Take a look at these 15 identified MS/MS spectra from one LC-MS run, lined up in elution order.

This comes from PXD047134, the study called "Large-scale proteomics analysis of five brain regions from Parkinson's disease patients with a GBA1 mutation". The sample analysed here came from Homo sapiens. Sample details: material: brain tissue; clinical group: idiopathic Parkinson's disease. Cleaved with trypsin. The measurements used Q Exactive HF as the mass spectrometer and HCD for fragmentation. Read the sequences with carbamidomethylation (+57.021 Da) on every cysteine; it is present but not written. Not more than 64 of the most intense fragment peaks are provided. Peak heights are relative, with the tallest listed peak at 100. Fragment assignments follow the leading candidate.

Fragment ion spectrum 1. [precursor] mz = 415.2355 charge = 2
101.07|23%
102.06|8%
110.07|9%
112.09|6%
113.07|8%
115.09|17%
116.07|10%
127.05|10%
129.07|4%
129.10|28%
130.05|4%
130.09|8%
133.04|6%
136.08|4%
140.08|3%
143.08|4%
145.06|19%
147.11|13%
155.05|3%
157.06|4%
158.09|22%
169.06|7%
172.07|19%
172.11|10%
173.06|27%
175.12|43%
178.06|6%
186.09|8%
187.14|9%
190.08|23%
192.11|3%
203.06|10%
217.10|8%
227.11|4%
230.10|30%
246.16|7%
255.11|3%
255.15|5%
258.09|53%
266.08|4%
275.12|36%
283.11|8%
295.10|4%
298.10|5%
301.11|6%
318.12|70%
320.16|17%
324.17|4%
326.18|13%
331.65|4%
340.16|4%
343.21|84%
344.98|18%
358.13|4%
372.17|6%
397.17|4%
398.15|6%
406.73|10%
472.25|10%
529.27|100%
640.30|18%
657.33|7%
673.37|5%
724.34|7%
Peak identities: 175.12 [y_1], 673.37 [y_6], 158.09 [y_1-NH3], 255.15 [b_4-H2O^2], 406.73 [parent-NH3^2], 101.07 [immonium Q], 102.06 [immonium E], 112.09 [immonium R-NH3]
Putative peptide: RIEQAGR (confidence 85%)

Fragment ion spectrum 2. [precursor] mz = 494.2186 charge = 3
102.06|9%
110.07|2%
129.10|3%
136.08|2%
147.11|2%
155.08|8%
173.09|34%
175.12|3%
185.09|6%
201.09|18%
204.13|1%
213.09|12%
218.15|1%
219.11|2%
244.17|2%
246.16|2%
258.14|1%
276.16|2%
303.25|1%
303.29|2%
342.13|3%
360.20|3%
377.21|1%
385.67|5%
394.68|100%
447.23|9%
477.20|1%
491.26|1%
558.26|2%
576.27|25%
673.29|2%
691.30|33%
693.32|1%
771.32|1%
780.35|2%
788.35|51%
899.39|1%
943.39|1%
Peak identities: 175.12 [y_1], 377.21 [y_3], 491.26 [y_4], 693.32 [y_6], 780.35 [y_7], 110.07 [immonium H], 136.08 [immonium Y]
Putative peptide: QNTGHYSSDNTTR (confidence 90%)
Likely interfering peptide: AEPDESNAR/2 at m/z 494.72, with 201.09 [b_2], 246.16 [y_2], 360.20 [y_3], 447.23 [y_4], 576.27 [y_5], 691.30 [y_6], 788.35 [y_7]

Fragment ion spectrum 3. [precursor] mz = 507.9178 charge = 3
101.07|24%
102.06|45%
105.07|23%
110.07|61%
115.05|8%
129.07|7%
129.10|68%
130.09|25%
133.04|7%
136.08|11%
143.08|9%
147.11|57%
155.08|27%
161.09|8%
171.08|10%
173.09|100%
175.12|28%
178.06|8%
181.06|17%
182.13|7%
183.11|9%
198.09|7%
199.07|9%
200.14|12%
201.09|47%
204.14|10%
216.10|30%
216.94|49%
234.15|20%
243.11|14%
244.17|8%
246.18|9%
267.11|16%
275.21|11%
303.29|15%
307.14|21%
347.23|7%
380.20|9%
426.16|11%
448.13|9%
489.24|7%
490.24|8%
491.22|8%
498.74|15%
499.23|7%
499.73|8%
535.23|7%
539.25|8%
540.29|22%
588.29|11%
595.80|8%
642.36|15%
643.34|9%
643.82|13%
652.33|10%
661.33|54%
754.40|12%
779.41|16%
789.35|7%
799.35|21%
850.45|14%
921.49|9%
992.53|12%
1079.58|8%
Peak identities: 147.11 [y_1], 246.18 [y_2], 347.23 [y_3], 642.36 [y_6], 779.41 [y_7], 850.45 [y_8], 921.49 [y_9], 992.53 [y_10], 1079.58 [y_11], 540.29 [y_11^2], 661.33 [y_14^2], 201.09 [b_2], 129.10 [y_1-H2O], 130.09 [y_1-NH3], 595.80 [y_12-NH3^2], 652.33 [y_14-H2O^2], 426.16 [b_5-NH3], 173.09 [a_2], 115.05 [int(GG)], 143.08 [int(AA)], 198.09 [int(QS-H2O)], 216.10 [int(QS)], 243.11 [int(GGQ)], 101.07 [immonium Q], 102.06 [immonium E], 110.07 [immonium H]
Putative peptide: AEGGQSAAAHSAHTVK (confidence 99%)

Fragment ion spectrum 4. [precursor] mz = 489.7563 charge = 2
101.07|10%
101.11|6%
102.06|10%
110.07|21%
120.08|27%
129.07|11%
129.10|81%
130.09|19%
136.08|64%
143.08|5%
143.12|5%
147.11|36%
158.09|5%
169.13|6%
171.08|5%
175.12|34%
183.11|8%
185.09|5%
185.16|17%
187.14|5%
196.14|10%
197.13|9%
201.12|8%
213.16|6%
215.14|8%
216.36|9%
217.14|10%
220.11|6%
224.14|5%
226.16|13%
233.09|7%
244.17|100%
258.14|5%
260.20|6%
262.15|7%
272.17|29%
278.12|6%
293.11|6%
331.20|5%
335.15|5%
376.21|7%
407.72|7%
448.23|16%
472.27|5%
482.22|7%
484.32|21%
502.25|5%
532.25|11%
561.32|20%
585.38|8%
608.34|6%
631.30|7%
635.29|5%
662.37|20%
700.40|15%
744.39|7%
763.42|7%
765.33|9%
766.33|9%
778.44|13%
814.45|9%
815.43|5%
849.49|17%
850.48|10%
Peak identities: 175.12 [y_1], 335.15 [y_2], 448.23 [y_3], 561.32 [y_4], 662.37 [y_5], 763.42 [y_6], 129.07 [b_2], 158.09 [y_1-NH3], 101.07 [a_2]
Putative peptide: AGSTTLLCR (confidence 90%)

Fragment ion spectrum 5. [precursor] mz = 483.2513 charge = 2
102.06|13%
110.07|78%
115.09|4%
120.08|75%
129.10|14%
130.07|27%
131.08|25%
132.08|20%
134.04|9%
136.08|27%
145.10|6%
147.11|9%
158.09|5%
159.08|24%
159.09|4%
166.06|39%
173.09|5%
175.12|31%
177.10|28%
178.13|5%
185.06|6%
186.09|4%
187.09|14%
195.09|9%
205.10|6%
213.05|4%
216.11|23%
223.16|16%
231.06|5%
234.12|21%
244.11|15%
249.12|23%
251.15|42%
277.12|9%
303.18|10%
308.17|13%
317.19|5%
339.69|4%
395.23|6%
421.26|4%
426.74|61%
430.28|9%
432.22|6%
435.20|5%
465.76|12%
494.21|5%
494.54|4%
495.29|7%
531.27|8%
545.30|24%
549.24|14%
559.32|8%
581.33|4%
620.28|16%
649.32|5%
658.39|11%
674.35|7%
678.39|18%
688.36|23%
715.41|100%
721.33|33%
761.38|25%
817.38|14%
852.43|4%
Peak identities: 147.11 [y_1], 395.23 [y_3], 581.33 [y_5], 678.39 [y_6], 339.69 [y_6^2], 159.08 [b_2], 129.10 [y_1-H2O], 131.08 [a_2], 102.06 [immonium E], 120.08 [immonium F]
Putative peptide: SAEPSVFTK (confidence 90%)
Likely interfering peptide: IHGLLEAGR/2 at m/z 483.28, with 175.12 [y_1], 251.15 [b_2], 303.18 [y_3], 308.17 [b_3], 421.26 [b_4], 432.22 [y_4], 545.30 [y_5], 658.39 [y_6], 715.41 [y_7]

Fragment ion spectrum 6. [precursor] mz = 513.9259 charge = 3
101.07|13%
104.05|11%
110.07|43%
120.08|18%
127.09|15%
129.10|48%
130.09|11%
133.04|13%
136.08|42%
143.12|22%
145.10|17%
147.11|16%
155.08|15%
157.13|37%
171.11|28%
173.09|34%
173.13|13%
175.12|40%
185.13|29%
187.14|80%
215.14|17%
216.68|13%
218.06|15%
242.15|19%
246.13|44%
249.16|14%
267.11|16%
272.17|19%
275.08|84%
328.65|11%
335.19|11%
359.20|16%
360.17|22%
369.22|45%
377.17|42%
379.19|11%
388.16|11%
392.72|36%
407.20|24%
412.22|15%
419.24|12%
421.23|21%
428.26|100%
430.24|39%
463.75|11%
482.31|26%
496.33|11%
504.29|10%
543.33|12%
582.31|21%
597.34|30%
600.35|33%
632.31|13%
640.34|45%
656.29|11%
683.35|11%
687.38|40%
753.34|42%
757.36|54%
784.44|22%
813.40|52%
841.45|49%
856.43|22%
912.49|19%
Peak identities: 175.12 [y_1], 419.24 [y_3], 582.31 [y_4], 683.35 [y_5], 463.75 [y_7^2], 632.31 [y_10^2], 249.16 [a_2], 104.05 [immonium M], 110.07 [immonium H], 136.08 [immonium Y]
Putative peptide: LYHEADKTYMLR (confidence 90%)
Likely interfering peptide: TAVCDIPPR/2 at m/z 514.76, with 173.09 [b_2], 272.17 [y_2], 369.22 [y_3], 482.31 [y_4], 597.34 [y_5], 757.36 [y_6], 856.43 [y_7]

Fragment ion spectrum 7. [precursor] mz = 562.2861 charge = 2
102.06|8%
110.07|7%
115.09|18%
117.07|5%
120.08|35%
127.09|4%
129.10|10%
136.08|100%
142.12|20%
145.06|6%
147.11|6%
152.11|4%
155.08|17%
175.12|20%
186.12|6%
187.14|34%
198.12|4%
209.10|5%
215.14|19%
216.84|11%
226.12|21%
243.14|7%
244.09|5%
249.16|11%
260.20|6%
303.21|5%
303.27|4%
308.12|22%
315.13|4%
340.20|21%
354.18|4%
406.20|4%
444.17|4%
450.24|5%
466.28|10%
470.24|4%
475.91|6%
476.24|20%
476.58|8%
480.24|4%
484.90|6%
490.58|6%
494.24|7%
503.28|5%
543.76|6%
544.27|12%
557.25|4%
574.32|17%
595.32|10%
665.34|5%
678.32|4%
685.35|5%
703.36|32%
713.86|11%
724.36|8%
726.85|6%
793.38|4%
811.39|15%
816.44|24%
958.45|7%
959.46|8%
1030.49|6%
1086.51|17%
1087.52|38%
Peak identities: 147.11 [y_1], 260.20 [y_2], 503.28 [y_4], 574.32 [y_5], 703.36 [y_6], 816.44 [y_7], 145.06 [b_2], 308.12 [b_3], 129.10 [y_1-H2O], 685.35 [y_6-H2O], 117.07 [a_2], 315.13 [int(EAN)], 444.17 [int(EANE)], 102.06 [immonium E], 136.08 [immonium Y]
Putative peptide: SGYIEANELK (confidence 99%)

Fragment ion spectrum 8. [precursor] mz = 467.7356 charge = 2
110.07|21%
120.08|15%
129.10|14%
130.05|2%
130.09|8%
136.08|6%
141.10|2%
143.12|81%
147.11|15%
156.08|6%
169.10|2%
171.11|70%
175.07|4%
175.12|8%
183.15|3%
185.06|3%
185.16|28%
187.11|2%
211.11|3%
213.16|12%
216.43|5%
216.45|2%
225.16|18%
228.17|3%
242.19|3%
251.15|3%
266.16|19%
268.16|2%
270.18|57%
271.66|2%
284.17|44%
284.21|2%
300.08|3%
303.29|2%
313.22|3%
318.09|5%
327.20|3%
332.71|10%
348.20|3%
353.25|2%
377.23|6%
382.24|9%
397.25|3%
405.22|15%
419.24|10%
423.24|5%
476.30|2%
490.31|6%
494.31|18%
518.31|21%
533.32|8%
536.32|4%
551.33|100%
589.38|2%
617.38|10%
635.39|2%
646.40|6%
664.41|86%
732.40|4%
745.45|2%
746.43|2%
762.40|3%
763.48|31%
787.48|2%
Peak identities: 175.12 [y_1], 419.24 [y_3], 518.31 [y_4], 617.38 [y_5], 732.40 [y_6], 318.09 [b_3], 185.06 [b_2-H2O], 300.08 [b_3-H2O], 175.07 [a_2], 120.08 [immonium F]
Putative peptide: DSDVVPFR (confidence 90%)

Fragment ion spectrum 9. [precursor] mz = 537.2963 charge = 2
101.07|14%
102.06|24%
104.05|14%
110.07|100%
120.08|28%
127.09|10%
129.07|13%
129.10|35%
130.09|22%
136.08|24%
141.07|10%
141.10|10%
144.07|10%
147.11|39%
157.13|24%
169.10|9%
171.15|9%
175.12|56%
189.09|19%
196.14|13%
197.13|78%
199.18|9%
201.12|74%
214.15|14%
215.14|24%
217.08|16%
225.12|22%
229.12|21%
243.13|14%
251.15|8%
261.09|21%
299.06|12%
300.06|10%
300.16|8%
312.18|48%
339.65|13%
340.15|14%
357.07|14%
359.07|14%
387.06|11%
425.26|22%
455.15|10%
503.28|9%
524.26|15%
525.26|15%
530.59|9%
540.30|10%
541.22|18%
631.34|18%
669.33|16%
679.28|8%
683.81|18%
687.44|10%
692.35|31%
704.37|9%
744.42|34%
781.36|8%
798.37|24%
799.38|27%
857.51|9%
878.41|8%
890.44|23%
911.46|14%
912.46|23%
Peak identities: 147.11 [y_1], 503.28 [y_4], 631.34 [y_5], 744.42 [y_6], 857.51 [y_7], 217.08 [b_2], 129.10 [y_1-H2O], 130.09 [y_1-NH3], 189.09 [a_2], 101.07 [immonium Q], 102.06 [immonium E]
Putative peptide: DTILQENLK (confidence 90%)

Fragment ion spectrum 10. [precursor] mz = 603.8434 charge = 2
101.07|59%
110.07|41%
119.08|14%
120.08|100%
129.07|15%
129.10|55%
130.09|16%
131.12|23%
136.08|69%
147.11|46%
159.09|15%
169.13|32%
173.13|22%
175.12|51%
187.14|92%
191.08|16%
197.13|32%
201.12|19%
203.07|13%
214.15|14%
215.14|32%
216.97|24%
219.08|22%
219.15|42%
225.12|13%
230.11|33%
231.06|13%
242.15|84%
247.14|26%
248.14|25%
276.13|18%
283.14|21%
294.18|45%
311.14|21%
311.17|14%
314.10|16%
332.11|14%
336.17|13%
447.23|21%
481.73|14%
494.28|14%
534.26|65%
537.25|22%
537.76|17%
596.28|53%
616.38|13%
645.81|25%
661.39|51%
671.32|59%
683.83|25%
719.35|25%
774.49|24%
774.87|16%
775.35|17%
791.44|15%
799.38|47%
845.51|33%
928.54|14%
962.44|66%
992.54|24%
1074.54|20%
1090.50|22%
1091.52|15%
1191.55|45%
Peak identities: 147.11 [y_1], 661.39 [y_7], 845.51 [y_9], 992.54 [y_10], 215.14 [b_2], 129.10 [y_1-H2O], 130.09 [y_1-NH3], 928.54 [y_10-CH4SO], 197.13 [b_2-H2O], 187.14 [a_2]
Putative peptide: TLM[Oxidation]ALGSVAVTK (confidence 90%)

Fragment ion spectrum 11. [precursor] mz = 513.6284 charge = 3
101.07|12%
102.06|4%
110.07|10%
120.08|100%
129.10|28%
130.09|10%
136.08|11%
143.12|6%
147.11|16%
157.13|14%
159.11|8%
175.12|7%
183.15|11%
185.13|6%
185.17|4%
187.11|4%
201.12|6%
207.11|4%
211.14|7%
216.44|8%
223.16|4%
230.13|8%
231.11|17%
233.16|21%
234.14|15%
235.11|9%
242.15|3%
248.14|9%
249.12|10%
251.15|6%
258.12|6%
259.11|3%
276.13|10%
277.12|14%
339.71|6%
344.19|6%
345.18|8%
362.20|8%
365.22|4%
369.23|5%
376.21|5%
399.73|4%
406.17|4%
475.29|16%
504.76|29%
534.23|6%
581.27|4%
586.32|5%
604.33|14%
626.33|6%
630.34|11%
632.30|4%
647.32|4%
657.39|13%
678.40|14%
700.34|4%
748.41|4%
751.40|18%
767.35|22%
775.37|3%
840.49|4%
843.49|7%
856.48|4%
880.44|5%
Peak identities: 147.11 [y_1], 657.39 [y_6], 251.15 [b_2], 626.33 [b_5], 129.10 [y_1-H2O], 130.09 [y_1-NH3], 223.16 [a_2], 101.07 [immonium Q], 110.07 [immonium H], 120.08 [immonium F]
Putative peptide: HLDFLKQPLATQK (confidence 90%)
Likely interfering peptide: QFFEIQSK/2 at m/z 513.77, with 234.14 [y_2], 276.13 [b_2], 362.20 [y_3], 475.29 [y_4], 604.33 [y_5], 751.40 [y_6]

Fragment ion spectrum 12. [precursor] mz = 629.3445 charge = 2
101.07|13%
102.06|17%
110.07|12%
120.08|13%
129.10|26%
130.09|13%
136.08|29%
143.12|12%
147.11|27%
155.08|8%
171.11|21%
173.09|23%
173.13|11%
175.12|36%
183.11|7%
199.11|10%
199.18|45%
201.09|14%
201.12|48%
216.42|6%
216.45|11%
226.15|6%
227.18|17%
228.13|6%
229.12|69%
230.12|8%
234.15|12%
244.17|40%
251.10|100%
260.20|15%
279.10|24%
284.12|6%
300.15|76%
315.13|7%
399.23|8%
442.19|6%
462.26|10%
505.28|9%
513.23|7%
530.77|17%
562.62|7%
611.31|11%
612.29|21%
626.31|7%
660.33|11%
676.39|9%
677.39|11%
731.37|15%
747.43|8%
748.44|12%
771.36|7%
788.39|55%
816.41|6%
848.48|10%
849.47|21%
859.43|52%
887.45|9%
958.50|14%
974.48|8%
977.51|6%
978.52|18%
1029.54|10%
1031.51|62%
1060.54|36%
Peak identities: 175.12 [y_1], 660.33 [y_5], 788.39 [y_6], 887.45 [y_7], 974.48 [y_8], 1031.51 [y_9], 227.18 [b_2], 399.23 [y_3-H2O], 771.36 [y_6-NH3], 199.18 [a_2], 101.07 [immonium Q], 102.06 [immonium E]
Putative peptide: LLGSVQQDLER (confidence 99%)
Likely interfering peptide: DLAVAGPEMQVK/2 at m/z 629.33, with 147.11 [y_1], 229.12 [b_2], 300.15 [b_3], 505.28 [y_4], 731.37 [y_6], 859.43 [y_8], 958.50 [y_9], 1029.54 [y_10]

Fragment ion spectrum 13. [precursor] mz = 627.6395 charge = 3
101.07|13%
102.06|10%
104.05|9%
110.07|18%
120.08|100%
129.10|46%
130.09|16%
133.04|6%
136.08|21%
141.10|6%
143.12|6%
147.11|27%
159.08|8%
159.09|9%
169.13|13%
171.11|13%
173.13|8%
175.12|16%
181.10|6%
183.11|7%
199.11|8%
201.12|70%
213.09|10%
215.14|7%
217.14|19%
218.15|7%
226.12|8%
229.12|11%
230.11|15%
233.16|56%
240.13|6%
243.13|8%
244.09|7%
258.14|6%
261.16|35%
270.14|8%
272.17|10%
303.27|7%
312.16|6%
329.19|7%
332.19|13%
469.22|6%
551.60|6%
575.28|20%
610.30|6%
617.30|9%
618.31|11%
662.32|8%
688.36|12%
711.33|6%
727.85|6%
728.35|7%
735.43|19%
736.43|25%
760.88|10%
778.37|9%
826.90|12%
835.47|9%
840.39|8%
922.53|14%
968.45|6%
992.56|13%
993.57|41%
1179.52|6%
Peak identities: 147.11 [y_1], 332.19 [y_3], 575.28 [y_5], 688.36 [y_6], 1179.52 [y_10], 727.85 [y_12^2], 778.37 [y_13^2], 826.90 [y_14^2], 551.60 [y_14^3], 229.12 [b_2], 129.10 [y_1-H2O], 130.09 [y_1-NH3], 258.14 [y_2-NH3], 201.12 [a_2], 101.07 [immonium Q], 102.06 [immonium E], 120.08 [immonium F]
Putative peptide: DLPTFKDNDFLNEGQK (confidence 99%)

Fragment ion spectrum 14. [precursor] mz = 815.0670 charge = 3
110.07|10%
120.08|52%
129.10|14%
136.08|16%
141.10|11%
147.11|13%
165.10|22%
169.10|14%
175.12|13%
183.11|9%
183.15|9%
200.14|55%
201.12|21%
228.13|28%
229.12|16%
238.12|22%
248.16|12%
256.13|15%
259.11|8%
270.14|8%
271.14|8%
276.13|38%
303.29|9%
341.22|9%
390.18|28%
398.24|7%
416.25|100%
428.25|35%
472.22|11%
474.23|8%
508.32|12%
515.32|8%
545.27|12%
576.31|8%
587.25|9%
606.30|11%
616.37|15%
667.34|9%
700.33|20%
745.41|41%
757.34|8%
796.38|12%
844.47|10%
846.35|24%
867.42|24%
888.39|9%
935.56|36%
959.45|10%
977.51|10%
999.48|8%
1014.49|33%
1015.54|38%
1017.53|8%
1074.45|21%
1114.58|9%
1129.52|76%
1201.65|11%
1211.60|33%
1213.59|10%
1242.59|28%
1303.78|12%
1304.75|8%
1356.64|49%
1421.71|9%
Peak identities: 147.11 [y_1], 248.16 [y_2], 416.25 [y_4], 515.32 [y_5], 616.37 [y_6], 745.41 [y_7], 844.47 [y_8], 1015.54 [y_10], 1201.65 [y_12], 229.12 [b_2], 587.25 [b_5], 700.33 [b_6], 757.34 [b_7], 888.39 [b_8], 959.45 [b_9], 1074.45 [b_10], 129.10 [y_1-H2O], 398.24 [y_4-H2O], 201.12 [a_2], 238.12 [int(PAS-H2O)], 256.13 [int(PAS)], 270.14 [int(PAT)], 271.14 [int(VGN)]
Putative peptide: LDPTCLGMADPASVGNVETVPATK (confidence 99%)

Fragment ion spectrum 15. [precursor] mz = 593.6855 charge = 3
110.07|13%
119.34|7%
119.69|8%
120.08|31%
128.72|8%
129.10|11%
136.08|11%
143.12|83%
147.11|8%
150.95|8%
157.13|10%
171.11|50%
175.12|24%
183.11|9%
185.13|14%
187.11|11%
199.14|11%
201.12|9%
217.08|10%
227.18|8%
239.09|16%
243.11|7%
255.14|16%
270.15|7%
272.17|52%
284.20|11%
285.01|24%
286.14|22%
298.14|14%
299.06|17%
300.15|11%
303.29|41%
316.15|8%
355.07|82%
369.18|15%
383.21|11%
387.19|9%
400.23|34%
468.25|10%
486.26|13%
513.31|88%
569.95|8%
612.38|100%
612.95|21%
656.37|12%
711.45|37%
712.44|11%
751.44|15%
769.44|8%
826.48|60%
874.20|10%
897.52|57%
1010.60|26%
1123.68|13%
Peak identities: 175.12 [y_1], 272.17 [y_2], 400.23 [y_3], 513.31 [y_4], 612.38 [y_5], 711.45 [y_6], 826.48 [y_7], 897.52 [y_8], 1010.60 [y_9], 1123.68 [y_10], 171.11 [b_2], 286.14 [b_3], 387.19 [b_4], 486.26 [b_5], 656.37 [b_7], 769.44 [b_8], 255.14 [y_2-NH3], 383.21 [y_3-NH3], 369.18 [b_4-H2O], 468.25 [b_5-H2O], 751.44 [b_8-H2O], 143.12 [a_2], 157.13 [int(AL-CO)], 183.11 [int(TV-H2O)], 185.13 [int(AL)], 199.14 [int(VV)], 201.12 [int(TV)], 217.08 [int(DT)], 227.18 [int(LL)], 284.20 [int(VAL)], 298.14 [int(DTV-H2O)], 300.15 [int(LAD)], 316.15 [int(DTV)]
Putative peptide: GLDTVVALLADVVLQPR (confidence 99%)